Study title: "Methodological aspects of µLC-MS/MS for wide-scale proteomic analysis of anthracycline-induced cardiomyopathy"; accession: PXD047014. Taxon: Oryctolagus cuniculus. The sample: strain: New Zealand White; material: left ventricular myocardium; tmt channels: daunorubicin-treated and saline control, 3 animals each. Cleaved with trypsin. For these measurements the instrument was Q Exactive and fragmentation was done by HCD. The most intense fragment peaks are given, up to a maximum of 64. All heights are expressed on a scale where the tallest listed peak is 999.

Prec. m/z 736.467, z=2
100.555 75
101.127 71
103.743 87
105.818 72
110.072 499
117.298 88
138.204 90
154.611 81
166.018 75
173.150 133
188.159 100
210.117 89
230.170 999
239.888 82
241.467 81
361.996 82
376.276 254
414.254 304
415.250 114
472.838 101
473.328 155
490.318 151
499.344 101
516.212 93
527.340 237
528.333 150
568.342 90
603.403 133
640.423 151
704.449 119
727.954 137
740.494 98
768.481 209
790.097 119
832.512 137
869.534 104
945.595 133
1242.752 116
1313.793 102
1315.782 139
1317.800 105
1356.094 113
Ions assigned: 230.170: intact tag, 376.276: y1, 414.254: b2, 490.318: y2, 499.344: a3, 527.340: b3, 603.403: y3, 640.423: b4, 704.449: y4, 727.954: p-NH3^2, 768.481: b5, 832.512: y5, 869.534: b6, 945.595: y6
Peptide: [TMT6plex]-PSILQTINK[TMT6plex] (0.99)
Modifications: a TMT 6/10/11-plex tag on the N-terminus and a TMT 6/10/11-plex tag on K9 | Molecular formula: C61[13C]8H120N14[15N]2O18 | Theoretical neutral mass: 1470.9176 Da | Bond coverage: 7 of 8 | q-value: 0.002 | Organism: Oryctolagus cuniculus | Order not fixed by the main ion series: P1-S2